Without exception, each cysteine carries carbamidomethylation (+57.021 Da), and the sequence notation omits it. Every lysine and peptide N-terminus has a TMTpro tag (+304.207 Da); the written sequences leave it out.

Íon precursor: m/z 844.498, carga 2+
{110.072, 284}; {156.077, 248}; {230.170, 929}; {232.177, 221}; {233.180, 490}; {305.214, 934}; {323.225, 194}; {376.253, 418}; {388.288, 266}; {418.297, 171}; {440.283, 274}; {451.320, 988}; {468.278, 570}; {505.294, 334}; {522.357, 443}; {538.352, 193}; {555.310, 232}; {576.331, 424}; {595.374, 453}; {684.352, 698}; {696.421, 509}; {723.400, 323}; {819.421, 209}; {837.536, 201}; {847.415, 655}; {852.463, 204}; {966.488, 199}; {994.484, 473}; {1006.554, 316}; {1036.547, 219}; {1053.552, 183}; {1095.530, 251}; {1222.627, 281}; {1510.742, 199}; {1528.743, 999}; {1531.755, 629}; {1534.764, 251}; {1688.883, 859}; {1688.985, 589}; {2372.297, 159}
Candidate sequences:
1. AEAFQTTIAK	very strong
Formula: C64[13C]14H128N14[15N]4O22
Calculated mass: 1686.9802 Da
Backbone bonds with an ion: 8 of 9
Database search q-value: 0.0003
Protein: Proteasome activator complex subunit 2 (PSME2, A0A9F5MVC3)
Residues: 140-149
Species: Python bivittatus
Measured neutral mass: 1686.981 Da
Interpreted peaks:
  451.320 y1
  305.214 intact tag
  522.357 y2
  576.331 b3
  376.253 b1
  505.294 b2
  723.400 b4
  837.536 y5
  1053.552 b7

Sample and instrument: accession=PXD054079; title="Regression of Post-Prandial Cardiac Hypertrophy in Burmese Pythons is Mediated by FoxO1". The sample analysed here came from Python bivittatus. The sample: material: heart ventricle tissue; mixed: pooled feeding timepoints (TMT multiplex). For digestion, trypsin was used. Spectra from Q Exactive HF-X. Processing: isotope clusters collapsed and converted to charge 1; other peaks left as measured.